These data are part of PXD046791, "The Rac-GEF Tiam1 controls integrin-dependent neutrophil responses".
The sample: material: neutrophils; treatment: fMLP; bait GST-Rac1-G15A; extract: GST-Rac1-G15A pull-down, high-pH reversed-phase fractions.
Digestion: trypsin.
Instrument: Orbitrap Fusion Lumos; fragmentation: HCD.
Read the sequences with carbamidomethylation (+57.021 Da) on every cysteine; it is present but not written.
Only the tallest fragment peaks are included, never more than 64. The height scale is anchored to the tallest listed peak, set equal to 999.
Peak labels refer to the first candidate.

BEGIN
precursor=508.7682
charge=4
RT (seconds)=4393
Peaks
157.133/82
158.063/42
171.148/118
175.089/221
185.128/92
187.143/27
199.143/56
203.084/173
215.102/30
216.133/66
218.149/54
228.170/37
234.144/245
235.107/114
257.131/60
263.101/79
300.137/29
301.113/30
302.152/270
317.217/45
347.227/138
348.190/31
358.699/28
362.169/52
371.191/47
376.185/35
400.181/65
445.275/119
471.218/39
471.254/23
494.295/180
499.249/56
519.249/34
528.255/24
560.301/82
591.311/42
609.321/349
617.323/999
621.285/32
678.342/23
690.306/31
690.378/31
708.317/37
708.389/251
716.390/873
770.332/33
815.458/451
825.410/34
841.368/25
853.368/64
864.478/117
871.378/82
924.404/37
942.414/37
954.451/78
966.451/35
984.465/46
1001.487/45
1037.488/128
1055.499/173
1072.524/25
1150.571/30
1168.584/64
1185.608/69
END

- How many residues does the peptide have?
  17 residues long.

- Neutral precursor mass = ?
  The calculation (m/z − 1.00728) × 4 returns 2031.044 Da.

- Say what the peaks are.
  157.133 -> a2 | 185.128 -> b2 | 216.133 -> y2-H2O | 234.144 -> y2 | 347.227 -> y3 | 348.190 -> b3 | 362.169 -> internal VDF | 371.191 -> internal K[Formyl]VD | 376.185 -> internal DFL | 494.295 -> y4 | 519.249 -> b9-H2O 2+ | 528.255 -> b9 2+ | 591.311 -> y5-H2O | 609.321 -> y5 | 678.342 -> b6 | 690.378 -> y6-H2O | 708.389 -> y6 | 825.410 -> b7 | 864.478 -> y7 | 954.451 -> b8 | 1037.488 -> b9-H2O | 1055.499 -> b9 | 1150.571 -> b10-H2O | 1168.584 -> b10

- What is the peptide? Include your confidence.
  1. IAYSKDFETLK[Formyl]VDFLSK, fairly high

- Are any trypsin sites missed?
  It contains 1, located after K5.

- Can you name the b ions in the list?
  b2, b3, b6, b7, b8, b9 and b10.